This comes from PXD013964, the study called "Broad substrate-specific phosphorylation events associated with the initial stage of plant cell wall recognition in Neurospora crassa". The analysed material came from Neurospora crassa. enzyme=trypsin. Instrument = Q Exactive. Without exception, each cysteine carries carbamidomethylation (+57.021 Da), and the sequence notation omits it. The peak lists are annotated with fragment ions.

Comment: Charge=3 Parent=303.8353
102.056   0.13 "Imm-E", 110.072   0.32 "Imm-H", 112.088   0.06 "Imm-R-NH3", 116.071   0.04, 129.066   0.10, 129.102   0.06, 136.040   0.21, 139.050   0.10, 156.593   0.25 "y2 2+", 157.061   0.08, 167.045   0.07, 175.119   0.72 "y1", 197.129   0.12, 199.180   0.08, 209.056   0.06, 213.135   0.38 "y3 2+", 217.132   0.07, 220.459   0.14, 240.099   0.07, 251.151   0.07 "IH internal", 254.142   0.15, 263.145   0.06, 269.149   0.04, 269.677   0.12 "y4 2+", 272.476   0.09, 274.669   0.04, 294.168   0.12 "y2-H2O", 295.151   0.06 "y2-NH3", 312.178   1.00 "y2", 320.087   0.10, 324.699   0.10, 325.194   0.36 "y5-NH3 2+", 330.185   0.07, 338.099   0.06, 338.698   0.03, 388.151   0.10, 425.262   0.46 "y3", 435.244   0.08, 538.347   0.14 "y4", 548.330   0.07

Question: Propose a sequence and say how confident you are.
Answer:
1. NEQLIHR - highly likely

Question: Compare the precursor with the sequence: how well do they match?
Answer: The computed m/z is 303.8349; the error is therefore +1.4 ppm.